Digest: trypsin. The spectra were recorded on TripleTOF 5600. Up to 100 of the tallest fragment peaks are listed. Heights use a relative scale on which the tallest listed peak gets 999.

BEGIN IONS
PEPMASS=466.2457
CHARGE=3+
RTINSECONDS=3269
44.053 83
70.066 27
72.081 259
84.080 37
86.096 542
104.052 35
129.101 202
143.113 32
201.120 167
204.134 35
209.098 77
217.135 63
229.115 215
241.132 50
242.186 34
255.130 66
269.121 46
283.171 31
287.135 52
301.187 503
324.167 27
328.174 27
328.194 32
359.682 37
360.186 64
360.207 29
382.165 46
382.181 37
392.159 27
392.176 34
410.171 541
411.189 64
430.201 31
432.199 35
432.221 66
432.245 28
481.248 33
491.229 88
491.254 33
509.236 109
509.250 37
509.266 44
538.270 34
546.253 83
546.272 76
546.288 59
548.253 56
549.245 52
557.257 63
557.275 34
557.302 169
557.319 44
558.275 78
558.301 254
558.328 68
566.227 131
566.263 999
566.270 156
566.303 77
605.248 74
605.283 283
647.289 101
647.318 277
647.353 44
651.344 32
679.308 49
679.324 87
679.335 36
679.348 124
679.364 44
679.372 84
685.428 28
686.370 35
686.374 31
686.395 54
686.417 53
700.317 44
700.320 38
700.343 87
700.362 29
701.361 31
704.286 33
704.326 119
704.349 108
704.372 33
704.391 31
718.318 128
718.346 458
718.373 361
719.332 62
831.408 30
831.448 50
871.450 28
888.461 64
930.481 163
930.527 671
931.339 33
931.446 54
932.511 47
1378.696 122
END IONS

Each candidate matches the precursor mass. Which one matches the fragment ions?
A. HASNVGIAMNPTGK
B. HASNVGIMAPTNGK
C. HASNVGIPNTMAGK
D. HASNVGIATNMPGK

(D)

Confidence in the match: 0.99
Annotated peaks:
70.066: immonium P
72.081: immonium V
84.080: immonium K-NH3
86.096: immonium L/I
104.052: immonium M
129.101: y1-H2O
204.134: y2
209.098: b2
255.130: b5 2+
269.121: internal-ATN-H2O
287.135: internal-ATN
301.187: y3
324.167: y6 2+
359.682: y7 2+
382.181: a4
392.159: b4-H2O
410.171: b4
432.221: y4
481.248: a5
491.229: b5-H2O
509.250: b5
538.270: a6
546.272: y5
548.253: b6-H2O
549.245: b6-NH3
566.270: b6
647.318: y6
679.348: b7
700.343: y7-H2O
718.346: y7
831.448: y8
871.450: y9-NH3
888.461: y9